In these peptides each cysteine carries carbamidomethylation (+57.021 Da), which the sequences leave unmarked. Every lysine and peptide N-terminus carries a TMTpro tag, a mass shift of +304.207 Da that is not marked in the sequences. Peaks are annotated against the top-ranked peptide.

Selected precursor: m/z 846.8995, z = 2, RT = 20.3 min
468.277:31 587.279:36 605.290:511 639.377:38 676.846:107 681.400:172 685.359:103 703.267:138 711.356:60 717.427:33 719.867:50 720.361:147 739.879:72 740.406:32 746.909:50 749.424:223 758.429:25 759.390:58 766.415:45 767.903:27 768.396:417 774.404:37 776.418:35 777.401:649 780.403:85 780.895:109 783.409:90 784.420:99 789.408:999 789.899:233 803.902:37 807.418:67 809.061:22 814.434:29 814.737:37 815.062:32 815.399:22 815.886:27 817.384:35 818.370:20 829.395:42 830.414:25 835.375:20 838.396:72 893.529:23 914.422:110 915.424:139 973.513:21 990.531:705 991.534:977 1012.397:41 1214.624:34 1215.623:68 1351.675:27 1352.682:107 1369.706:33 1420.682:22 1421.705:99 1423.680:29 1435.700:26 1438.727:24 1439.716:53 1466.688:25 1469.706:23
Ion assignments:
990.531: b6
605.290: y5-H3PO4
681.400: b3
703.267: y5
914.422: y8-H3PO4
1012.397: y8
1214.624: b8
468.277: b1
1351.675: b9
973.513: b6-NH3
Candidate: YGRPPDSHHS[Phospho]R
ID confidence: near certain
Alternative assignments: none
Modified residues: phosphorylation on S10
Formula: C63[13C]7H107N22[15N]2O23P
Calculated mass: 1691.7854 Da
Backbone bonds with an ion: 5 of 10
Order taken from the database: G2-R3, P4-D6, S7-H8, S10-R11

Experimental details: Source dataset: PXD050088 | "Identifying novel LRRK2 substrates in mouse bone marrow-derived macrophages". organism=Mus musculus. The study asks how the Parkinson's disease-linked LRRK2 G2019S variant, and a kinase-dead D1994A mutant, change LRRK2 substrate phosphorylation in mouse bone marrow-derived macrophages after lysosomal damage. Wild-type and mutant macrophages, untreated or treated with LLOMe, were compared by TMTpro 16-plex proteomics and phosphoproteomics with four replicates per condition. Enzyme: trypsin. Tandem mass spectra were obtained on Orbitrap Eclipse by means of CID fragmentation.